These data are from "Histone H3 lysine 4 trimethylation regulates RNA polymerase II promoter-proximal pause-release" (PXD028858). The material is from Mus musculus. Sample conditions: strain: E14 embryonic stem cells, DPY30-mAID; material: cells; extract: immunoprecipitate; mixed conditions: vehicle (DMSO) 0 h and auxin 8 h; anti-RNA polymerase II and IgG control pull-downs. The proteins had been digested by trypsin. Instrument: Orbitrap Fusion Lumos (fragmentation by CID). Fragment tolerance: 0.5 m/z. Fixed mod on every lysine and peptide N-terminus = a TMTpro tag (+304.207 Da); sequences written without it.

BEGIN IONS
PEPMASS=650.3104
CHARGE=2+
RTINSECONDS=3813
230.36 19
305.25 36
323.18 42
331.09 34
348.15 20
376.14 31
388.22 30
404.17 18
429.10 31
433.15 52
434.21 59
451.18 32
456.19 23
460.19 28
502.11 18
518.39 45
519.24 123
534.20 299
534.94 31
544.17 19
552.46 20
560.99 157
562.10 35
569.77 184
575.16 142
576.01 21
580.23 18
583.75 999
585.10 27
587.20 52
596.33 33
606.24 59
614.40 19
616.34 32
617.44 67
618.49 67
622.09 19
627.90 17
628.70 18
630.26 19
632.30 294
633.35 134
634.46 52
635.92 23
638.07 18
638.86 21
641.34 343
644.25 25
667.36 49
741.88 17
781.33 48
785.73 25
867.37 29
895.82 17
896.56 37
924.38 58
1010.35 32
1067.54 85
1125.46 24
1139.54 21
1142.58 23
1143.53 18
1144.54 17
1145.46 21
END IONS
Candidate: QYANDNGVD 99%
Monoisotopic mass: 1298.6063 Da
Mass error: -0.1 ppm
Intensity explained: 19%
Cleavages seen: 7 of 8
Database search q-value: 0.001
Precursor neutral mass: 1298.606 Da
Cleavage: one end was not made by the enzyme
Residues whose order the peaks leave open: V8-D9
Peak labels: y5 519.24; y8 867.37; b1 433.15; b2 596.33; b3 667.36; b4 781.33; b5 896.56; b6 1010.35; b7 1067.54; y6-NH3 616.34; precursor-H2O++ 641.34